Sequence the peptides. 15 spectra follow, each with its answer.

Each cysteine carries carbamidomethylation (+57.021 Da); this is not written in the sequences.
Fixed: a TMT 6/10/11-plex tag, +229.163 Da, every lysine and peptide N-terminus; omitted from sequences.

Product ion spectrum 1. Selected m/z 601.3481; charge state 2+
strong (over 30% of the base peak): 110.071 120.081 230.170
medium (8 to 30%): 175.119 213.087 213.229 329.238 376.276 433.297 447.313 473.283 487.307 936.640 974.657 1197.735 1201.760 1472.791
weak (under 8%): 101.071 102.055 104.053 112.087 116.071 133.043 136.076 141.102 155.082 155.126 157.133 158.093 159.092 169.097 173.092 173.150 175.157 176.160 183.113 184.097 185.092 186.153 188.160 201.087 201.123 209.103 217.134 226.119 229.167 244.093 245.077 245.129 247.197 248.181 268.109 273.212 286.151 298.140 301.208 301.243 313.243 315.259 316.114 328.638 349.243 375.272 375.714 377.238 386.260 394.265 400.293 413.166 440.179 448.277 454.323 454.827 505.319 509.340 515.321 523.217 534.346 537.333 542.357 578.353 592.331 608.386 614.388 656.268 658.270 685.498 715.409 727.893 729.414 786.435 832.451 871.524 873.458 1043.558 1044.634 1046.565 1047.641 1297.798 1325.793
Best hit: VWVDGIQR (high)
Modified residues: only the fixed ones | Precursor error: -0.1 ppm | Matched intensity: 30% | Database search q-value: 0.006 | Protein match: Ras association domain-containing protein 7 (RASSF7, Q02833) | Position in protein: 12-19 | Protein's organism: Homo sapiens
Peaks accounted for:
- imm Q, 101.071
- imm R-NH3, 112.087
- y1-NH3, 158.093
- imm W, 159.092
- y1, 175.119
- intact tag, 230.170
- y2-NH3, 286.151
- a1, 301.243
- b1, 329.238
- y4, 473.283
- b2, 515.321
- b3, 614.388
- b4, 729.414
- b5, 786.435
- y7, 873.458

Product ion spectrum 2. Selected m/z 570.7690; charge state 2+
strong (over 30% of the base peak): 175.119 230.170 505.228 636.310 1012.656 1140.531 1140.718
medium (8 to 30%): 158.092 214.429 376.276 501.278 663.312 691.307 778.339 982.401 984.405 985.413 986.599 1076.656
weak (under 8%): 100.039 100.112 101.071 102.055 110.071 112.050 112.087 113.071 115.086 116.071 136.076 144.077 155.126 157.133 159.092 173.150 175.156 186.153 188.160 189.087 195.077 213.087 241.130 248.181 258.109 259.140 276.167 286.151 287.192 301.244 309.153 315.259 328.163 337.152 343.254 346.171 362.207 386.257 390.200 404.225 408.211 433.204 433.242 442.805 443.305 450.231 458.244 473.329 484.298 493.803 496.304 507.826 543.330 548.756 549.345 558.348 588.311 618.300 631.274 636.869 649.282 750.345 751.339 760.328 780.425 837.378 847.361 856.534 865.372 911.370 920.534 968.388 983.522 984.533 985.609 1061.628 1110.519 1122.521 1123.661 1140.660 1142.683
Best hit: CDWSSTR (very high)
Modified residues: only the fixed ones | Precursor error: +0.2 ppm | Matched intensity: 49% | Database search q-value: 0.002 | Protein match: Integrin alpha-V (ITGAV, P06756) | Position in protein: 89-95 | Protein's organism: Homo sapiens
Peaks accounted for:
- imm R-NH3, 112.087
- y1-NH3, 158.092
- imm W, 159.092
- y1, 175.119
- intact tag, 230.170
- y2-NH3, 259.140
- y2, 276.167
- y3-NH3, 346.171
- a1, 362.207
- b1, 390.200
- y4-NH3, 433.204
- y4, 450.231
- b2, 505.228
- y5-H2O, 618.300
- y5, 636.310
- a3, 663.312
- b3, 691.307
- a4, 750.345
- y6, 751.339
- b4-H2O, 760.328
- b4, 778.339
- a5, 837.378
- b5-H2O, 847.361
- b5, 865.372
- prec, 1140.531

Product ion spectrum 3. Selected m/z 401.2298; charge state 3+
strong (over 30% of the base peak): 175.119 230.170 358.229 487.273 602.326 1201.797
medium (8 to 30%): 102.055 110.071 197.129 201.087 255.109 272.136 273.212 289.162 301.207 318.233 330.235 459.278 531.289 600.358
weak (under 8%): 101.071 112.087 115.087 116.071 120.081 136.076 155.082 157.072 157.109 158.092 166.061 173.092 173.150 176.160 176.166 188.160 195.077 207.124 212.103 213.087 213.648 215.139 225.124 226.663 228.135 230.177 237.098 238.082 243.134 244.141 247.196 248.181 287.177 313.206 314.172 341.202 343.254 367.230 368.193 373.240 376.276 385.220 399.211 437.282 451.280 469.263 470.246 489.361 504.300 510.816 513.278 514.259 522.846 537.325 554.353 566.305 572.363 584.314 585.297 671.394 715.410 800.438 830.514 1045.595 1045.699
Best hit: QEIAEINR (very high)
Modified residues: only the fixed ones | Precursor error: +0.9 ppm | Matched intensity: 68% | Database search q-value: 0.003
Peaks accounted for:
- imm Q, 101.071
- imm E, 102.055
- imm R-NH3, 112.087
- y1-H2O, 157.109
- y1-NH3, 158.092
- int(AE-CO), 173.092
- y1, 175.119
- int(AE), 201.087
- int(EI-CO), 215.139
- int(EI-H2O), 225.124
- int(IN), 228.135
- intact tag, 230.170
- int(EI), 243.134
- y2-NH3, 272.136
- y2, 289.162
- int(EIA), 314.172
- a1, 330.235
- b1, 358.229
- y3-NH3, 385.220
- a2, 459.278
- b2-H2O, 469.263
- b2-NH3, 470.246
- b2, 487.273
- y4-H2O, 513.278
- y4-NH3, 514.259
- y4, 531.289
- a3, 572.363
- y5-H2O, 584.314
- y5-NH3, 585.297
- b3, 600.358
- y5, 602.326
- b4, 671.394
- y6, 715.410
- b5, 800.438

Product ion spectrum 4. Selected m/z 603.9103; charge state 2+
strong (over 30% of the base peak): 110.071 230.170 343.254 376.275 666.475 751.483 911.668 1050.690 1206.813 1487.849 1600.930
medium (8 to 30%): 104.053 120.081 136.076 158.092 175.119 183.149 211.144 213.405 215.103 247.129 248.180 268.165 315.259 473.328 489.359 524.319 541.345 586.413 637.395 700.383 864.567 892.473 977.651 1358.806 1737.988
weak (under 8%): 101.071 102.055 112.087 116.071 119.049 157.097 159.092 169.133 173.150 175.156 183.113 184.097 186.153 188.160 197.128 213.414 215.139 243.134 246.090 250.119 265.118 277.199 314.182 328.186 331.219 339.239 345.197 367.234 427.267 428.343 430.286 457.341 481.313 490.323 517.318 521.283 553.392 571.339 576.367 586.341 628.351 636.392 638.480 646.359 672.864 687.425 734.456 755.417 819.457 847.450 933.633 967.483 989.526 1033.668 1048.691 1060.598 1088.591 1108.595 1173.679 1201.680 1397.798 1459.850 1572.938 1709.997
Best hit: LLPLPLGVR (very high)
Modified residues: only the fixed ones | Precursor error: -0.2 ppm | Matched intensity: 40% | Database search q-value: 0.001 | Protein match: Hemicentin-2 (HMCN2, Q8NDA2) | Position in protein: 4987-4995 | Protein's organism: Homo sapiens
Peaks accounted for:
- imm R-NH3, 112.087
- y1-NH3, 158.092
- y1, 175.119
- intact tag, 230.170
- int(PLG), 268.165
- y3-NH3, 314.182
- a1, 315.259
- b1, 343.254
- int(PLGV), 367.234
- y4-NH3, 427.267
- a2, 428.343
- y5-NH3, 524.319
- y5, 541.345
- b3, 553.392
- a4, 638.480
- b4, 666.475
- y7-NH3, 734.456
- y7, 751.483
- y8, 864.567
- b7, 933.633
- prec, 1206.813

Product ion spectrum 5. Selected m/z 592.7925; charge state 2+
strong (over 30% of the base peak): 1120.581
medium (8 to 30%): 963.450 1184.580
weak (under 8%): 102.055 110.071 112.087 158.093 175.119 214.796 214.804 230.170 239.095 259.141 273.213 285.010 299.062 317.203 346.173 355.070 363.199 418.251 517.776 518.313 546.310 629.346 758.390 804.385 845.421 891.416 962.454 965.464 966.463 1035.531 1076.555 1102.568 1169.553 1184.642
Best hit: STQM(ox)ESTR (high)
Modified residues: oxidation on M4 | Precursor error: -0.1 ppm | Matched intensity: 26% | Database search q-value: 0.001 | Protein match: LIM domain only protein 7 (LMO7, Q8WWI1) | Position in protein: 884-891 | Protein's organism: Homo sapiens
Peaks accounted for:
- imm E, 102.055
- imm R-NH3, 112.087
- y1-NH3, 158.093
- y1, 175.119
- intact tag, 230.170
- y2-NH3, 259.141
- b1, 317.203
- y3-NH3, 346.173
- y3, 363.199
- b2, 418.251
- a3, 518.313
- b3, 546.310
- b4-CH4SO, 629.346
- b5-CH4SO, 758.390
- y7-CH4SO, 804.385
- b6-CH4SO, 845.421
- b6-H2O, 891.416
- prec, 1184.580

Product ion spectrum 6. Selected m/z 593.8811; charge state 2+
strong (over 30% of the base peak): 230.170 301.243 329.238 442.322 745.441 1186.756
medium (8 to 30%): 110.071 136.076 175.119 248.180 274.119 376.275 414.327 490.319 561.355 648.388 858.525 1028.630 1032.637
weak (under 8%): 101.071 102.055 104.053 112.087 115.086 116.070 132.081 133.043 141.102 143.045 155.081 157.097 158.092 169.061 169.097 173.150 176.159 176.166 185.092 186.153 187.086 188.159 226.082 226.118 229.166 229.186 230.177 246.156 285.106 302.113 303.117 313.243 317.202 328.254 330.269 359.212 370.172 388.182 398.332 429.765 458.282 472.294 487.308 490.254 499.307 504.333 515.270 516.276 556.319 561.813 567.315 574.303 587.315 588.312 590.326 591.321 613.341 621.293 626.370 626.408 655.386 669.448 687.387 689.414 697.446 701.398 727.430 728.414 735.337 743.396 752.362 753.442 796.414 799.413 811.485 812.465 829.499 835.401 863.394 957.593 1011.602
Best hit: VIPSANK (very high)
Modified residues: only the fixed ones | Precursor error: -0.9 ppm | Matched intensity: 65% | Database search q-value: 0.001 | Protein match: Sciellin (SCEL, O95171) | Position in protein: 456-462 | Protein's organism: Homo sapiens
Peaks accounted for:
- int(PS-CO), 157.097
- int(PS), 185.092
- intact tag, 230.170
- a1, 301.243
- b1, 329.238
- int(PSAN), 370.172
- y1, 376.275
- a2, 414.327
- y6^2+, 429.765
- b2, 442.322
- y2, 490.319
- y3, 561.355
- b4, 626.408
- y4, 648.388
- a5, 669.448
- b5, 697.446
- y5-H2O, 727.430
- y5-NH3, 728.414
- y5, 745.441
- b6, 811.485
- y6, 858.525
- prec, 1186.756

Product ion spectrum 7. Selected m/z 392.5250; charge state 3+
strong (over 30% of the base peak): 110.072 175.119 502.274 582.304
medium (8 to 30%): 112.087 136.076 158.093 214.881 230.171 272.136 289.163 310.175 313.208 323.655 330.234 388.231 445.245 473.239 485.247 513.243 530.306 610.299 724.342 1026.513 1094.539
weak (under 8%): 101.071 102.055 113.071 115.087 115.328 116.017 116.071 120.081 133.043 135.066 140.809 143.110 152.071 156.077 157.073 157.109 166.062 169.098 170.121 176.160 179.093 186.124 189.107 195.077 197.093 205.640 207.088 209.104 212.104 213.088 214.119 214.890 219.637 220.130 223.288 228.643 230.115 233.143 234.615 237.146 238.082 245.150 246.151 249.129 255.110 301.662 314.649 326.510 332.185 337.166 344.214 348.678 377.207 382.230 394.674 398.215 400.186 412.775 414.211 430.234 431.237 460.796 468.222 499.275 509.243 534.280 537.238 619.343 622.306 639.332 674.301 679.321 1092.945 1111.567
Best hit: M(ox)CHNVNR (very high)
Modified residues: oxidation on M1 | Precursor error: -0.6 ppm | Matched intensity: 46% | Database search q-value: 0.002 | Protein match: GMP synthase [glutamine-hydrolyzing] (GMPS, P49915) | Position in protein: 553-559 | Protein's organism: Homo sapiens
Peaks accounted for:
- imm H, 110.072
- imm R-NH3, 112.087
- imm C(cam), 133.043
- y1-H2O, 157.109
- y1-NH3, 158.093
- y1, 175.119
- intact tag, 230.171
- y2-NH3, 272.136
- y2, 289.163
- b1, 377.207
- y3, 388.231
- b4^2+, 394.674
- y6^2+, 400.186
- b2-CH4SO, 473.239
- y4-NH3, 485.247
- y4, 502.274
- a2, 509.243
- b2, 537.238
- b3-CH4SO, 610.299
- y5-NH3, 622.306
- y5, 639.332
- b3, 674.301
- b4-CH4SO, 724.342

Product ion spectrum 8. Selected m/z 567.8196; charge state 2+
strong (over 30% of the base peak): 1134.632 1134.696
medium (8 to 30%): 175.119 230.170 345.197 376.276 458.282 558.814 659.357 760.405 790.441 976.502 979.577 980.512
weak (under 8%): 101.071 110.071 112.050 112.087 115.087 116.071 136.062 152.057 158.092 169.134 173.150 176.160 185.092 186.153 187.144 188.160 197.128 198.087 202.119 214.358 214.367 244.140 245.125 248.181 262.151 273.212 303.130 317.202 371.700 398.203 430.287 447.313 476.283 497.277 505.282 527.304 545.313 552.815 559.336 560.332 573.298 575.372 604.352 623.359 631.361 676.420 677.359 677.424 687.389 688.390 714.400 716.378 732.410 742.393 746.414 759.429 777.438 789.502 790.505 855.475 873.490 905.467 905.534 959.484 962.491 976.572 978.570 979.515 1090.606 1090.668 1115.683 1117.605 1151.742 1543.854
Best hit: DLSNTISR (very high)
Modified residues: only the fixed ones | Precursor error: +0.3 ppm | Matched intensity: 53% | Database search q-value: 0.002 | Protein match: Dual oxidase 1 (DUOX1, Q9NRD9) | Position in protein: 77-84 | Protein's organism: Homo sapiens
Peaks accounted for:
- imm R-NH3, 112.087
- y1-NH3, 158.092
- y1, 175.119
- intact tag, 230.170
- y2-H2O, 244.140
- y2-NH3, 245.125
- y2, 262.151
- int(SNT), 303.130
- a1, 317.202
- b1, 345.197
- a2, 430.287
- b2, 458.282
- y4, 476.283
- b3-H2O, 527.304
- b3, 545.313
- prec-H2O^2+, 558.814
- y5-NH3, 573.298
- a4, 631.361
- b4, 659.357
- y6, 677.359
- a5, 732.410
- b5-H2O, 742.393
- b5, 760.405
- y7, 790.441
- b6-H2O, 855.475
- b6, 873.490
- prec, 1134.632

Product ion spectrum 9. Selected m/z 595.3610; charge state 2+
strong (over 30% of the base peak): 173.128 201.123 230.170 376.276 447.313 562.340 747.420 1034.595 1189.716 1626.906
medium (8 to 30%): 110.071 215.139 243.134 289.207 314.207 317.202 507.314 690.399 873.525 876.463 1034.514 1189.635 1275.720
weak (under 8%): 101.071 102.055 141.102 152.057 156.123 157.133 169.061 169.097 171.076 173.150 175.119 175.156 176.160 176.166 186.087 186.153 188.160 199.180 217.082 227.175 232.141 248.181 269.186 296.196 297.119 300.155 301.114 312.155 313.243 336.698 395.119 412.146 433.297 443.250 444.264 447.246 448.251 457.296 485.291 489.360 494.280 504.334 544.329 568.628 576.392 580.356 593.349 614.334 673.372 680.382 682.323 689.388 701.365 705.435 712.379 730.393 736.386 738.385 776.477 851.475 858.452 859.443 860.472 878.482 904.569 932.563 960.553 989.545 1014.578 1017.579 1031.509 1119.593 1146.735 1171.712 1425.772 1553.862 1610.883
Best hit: SPAESIK (high)
Modified residues: only the fixed ones | Precursor error: -3.8 ppm | Matched intensity: 30% | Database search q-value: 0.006
Peaks accounted for:
- imm E, 102.055
- intact tag, 230.170
- a1, 289.207
- b1, 317.202
- y1, 376.276
- a3, 457.296
- b3, 485.291
- y2, 489.360
- y3, 576.392
- b4, 614.334
- a5, 673.372
- b5, 701.365
- y4, 705.435
- y5, 776.477
- y6, 873.525
- prec, 1189.716

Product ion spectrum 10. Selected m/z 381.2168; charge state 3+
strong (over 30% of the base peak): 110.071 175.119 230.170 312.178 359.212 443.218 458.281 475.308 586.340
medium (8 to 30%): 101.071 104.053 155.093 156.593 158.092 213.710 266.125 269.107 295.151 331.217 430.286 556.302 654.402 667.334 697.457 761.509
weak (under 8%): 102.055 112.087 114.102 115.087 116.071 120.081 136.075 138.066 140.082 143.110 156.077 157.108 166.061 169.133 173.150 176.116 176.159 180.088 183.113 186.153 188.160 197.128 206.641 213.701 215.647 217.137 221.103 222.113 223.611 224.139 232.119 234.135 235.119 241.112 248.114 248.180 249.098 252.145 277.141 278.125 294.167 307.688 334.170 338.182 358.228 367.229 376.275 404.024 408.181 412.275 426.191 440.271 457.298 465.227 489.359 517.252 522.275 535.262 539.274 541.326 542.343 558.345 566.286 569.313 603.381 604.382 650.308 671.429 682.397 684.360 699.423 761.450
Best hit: EVQLMHR (very high)
Modified residues: only the fixed ones | Precursor error: +0.8 ppm | Matched intensity: 72% | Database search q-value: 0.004 | Protein match: Lethal(2) giant larvae protein homolog 1 (LLGL1, Q15334) | Position in protein: 781-787 | Protein's organism: Homo sapiens
Peaks accounted for:
- imm Q, 101.071
- imm E, 102.055
- imm M, 104.053
- imm H, 110.071
- imm R-NH3, 112.087
- y2^2+, 156.593
- y1-H2O, 157.108
- y1-NH3, 158.092
- y1, 175.119
- y3^2+, 222.113
- intact tag, 230.170
- int(MH-CO), 241.112
- int(MH), 269.107
- y2-H2O, 294.167
- y2-NH3, 295.151
- y2, 312.178
- a1, 331.217
- y5-NH3^2+, 334.170
- b1, 359.212
- y3-NH3, 426.191
- a2, 430.286
- b2-H2O, 440.271
- y3, 443.218
- b2, 458.281
- y4-NH3, 539.274
- y4, 556.302
- a3, 558.345
- b3-NH3, 569.313
- b3, 586.340
- y5-NH3, 667.334
- a4, 671.429
- b4-NH3, 682.397
- y5, 684.360
- b4, 699.423

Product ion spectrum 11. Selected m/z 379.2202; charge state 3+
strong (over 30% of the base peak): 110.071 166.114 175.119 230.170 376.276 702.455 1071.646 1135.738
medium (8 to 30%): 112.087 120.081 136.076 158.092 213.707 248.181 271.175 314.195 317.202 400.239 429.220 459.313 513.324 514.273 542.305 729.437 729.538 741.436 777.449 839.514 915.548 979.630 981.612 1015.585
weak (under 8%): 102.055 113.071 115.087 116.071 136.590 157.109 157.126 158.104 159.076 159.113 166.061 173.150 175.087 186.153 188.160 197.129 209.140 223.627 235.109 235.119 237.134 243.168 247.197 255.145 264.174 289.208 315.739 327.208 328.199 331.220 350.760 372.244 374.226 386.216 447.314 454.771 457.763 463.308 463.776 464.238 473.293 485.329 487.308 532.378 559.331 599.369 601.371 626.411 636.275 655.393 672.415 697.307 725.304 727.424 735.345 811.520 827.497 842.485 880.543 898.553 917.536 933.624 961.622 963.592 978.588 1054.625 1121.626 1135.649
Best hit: SM(ox)IIDRR (very high)
Modified residues: oxidation on M2 | Precursor error: +0.5 ppm | Matched intensity: 32% | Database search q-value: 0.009 | Protein match: Plectin (PLEC, Q15149) | Position in protein: 4329-4335 | Protein's organism: Homo sapiens
Peaks accounted for:
- imm R-NH3, 112.087
- y1-H2O, 157.109
- y1-NH3, 158.092
- y2^2+, 166.114
- y1, 175.119
- y3^2+, 223.627
- intact tag, 230.170
- a1, 289.208
- y2-NH3, 314.195
- b1, 317.202
- y5-NH3^2+, 328.199
- y2, 331.220
- b2-CH4SO, 400.239
- y3-NH3, 429.220
- b2, 464.238
- b3-CH4SO, 513.324
- y4-NH3, 542.305
- y4, 559.331
- b4-CH4SO, 626.411
- y5-NH3, 655.393
- y5, 672.415
- b5-CH4SO, 741.436
- prec, 1135.649

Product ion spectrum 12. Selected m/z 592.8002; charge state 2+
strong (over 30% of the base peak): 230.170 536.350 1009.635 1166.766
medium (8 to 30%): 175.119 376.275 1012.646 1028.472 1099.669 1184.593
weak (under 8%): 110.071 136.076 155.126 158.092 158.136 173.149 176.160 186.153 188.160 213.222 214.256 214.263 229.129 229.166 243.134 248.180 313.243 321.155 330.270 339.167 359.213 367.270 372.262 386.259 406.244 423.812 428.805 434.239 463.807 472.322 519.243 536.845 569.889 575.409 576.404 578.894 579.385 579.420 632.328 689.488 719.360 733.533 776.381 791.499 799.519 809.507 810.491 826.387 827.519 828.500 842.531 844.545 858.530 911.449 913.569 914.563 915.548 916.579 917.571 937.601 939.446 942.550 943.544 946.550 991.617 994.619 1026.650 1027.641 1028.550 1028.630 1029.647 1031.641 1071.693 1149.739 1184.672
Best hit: ECISGYAR (high)
Modified residues: only the fixed ones | Precursor error: -0.0 ppm | Matched intensity: 19% | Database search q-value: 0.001 | Protein match: Protein disulfide isomerase CRELD2 (CRELD2, Q6UXH1) | Position in protein: 276-283 | Protein's organism: Homo sapiens
Peaks accounted for:
- imm Y, 136.076
- y1-NH3, 158.092
- y1, 175.119
- y2-NH3, 229.129
- intact tag, 230.170
- b1, 359.213
- b2, 519.243
- b3, 632.328
- b4, 719.360
- b5, 776.381
- y7, 826.387
- a6, 911.449
- b6, 939.446
- prec, 1184.593

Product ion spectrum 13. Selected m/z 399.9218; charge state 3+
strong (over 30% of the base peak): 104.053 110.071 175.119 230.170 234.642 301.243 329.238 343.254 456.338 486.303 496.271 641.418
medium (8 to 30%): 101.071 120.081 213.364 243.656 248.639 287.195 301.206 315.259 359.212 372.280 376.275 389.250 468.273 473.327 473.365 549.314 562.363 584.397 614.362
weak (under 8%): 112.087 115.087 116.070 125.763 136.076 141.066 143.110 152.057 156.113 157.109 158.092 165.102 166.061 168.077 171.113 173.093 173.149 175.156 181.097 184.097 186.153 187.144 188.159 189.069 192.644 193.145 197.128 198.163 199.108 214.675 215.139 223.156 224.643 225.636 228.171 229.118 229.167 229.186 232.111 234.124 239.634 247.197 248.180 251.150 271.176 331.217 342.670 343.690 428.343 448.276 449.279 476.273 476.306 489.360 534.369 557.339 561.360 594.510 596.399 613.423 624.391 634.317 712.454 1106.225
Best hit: LIQGAPTIR (very high)
Modified residues: only the fixed ones | Precursor error: -0.7 ppm | Matched intensity: 43% | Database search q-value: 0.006 | Protein match: Insulin-like growth factor-binding protein 2 (IGFBP2, P18065) | Position in protein: 293-301 | Protein's organism: Homo sapiens
Peaks accounted for:
- imm Q, 101.071
- imm R-NH3, 112.087
- y1-H2O, 157.109
- y1-NH3, 158.092
- y1, 175.119
- intact tag, 230.170
- y4^2+, 243.656
- y2-NH3, 271.176
- a1, 315.259
- b1, 343.254
- y3, 389.250
- a2, 428.343
- b2, 456.338
- y4, 486.303
- y5, 557.339
- b3, 584.397
- a4, 613.423
- y6, 614.362
- b4-NH3, 624.391
- b4, 641.418
- b5, 712.454

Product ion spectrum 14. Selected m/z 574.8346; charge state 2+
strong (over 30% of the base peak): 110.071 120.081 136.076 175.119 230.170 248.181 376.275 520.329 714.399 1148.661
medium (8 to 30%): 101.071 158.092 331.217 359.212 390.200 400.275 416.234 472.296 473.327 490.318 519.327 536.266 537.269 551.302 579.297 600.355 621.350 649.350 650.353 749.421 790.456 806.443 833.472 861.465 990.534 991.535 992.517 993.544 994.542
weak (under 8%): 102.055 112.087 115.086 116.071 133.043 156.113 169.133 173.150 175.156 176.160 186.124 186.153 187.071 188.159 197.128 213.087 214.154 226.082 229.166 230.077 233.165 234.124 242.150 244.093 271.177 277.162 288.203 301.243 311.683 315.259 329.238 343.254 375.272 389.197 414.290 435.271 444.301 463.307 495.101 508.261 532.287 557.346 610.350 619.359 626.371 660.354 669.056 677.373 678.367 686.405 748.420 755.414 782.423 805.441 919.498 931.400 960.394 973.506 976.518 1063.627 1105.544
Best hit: ELQNFLR (high)
Modified residues: only the fixed ones | Precursor error: -0.5 ppm | Matched intensity: 41% | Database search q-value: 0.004
Peaks accounted for:
- imm Q, 101.071
- imm E, 102.055
- imm R-NH3, 112.087
- imm F, 120.081
- y1-NH3, 158.092
- y1, 175.119
- intact tag, 230.170
- y2-NH3, 271.177
- y2, 288.203
- a1, 331.217
- b1, 359.212
- y3, 435.271
- a2, 444.301
- b2, 472.296
- y4-NH3, 532.287
- b3, 600.355
- y5, 677.373
- a4, 686.405
- b4, 714.399
- y6, 790.456
- a5, 833.472
- b5, 861.465
- prec, 1148.661

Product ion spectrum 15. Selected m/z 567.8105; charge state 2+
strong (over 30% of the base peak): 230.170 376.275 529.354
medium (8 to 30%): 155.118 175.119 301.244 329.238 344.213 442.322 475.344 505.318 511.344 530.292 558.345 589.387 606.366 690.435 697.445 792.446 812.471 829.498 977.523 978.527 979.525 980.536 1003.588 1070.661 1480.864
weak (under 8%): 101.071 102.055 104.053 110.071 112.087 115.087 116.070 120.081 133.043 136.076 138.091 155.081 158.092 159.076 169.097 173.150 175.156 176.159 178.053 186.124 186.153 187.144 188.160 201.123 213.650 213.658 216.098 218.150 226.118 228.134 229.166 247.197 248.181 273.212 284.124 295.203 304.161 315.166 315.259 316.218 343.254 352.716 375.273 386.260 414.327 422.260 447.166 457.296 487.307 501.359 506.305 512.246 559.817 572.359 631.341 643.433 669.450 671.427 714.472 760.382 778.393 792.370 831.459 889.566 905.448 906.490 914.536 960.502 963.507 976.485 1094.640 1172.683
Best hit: LNTLCER (high)
Modified residues: only the fixed ones | Precursor error: -0.1 ppm | Matched intensity: 21% | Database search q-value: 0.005 | Protein match: Retinoblastoma-associated protein (RB1, P06400) | Position in protein: 662-668 | Protein's organism: Homo sapiens
Peaks accounted for:
- imm E, 102.055
- imm R-NH3, 112.087
- imm C(cam), 133.043
- y1-NH3, 158.092
- y1, 175.119
- intact tag, 230.170
- y2, 304.161
- a1, 315.259
- b1, 343.254
- y3-NH3, 447.166
- b2, 457.296
- b3, 558.345
- a4, 643.433
- b4, 671.427
- y6, 792.370
- b5, 831.459
- b6, 960.502

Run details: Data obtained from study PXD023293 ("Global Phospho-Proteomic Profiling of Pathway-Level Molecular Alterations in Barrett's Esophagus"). Sample: Homo sapiens. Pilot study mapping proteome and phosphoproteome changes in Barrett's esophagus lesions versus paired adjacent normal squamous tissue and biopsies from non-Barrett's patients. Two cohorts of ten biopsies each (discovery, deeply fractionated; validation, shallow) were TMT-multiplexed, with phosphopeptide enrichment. Proteolytic enzyme: trypsin. Tandem mass spectra were obtained on Q Exactive HF-X. Where isotope peaks gave a fragment's charge, it was converted to its singly charged m/z.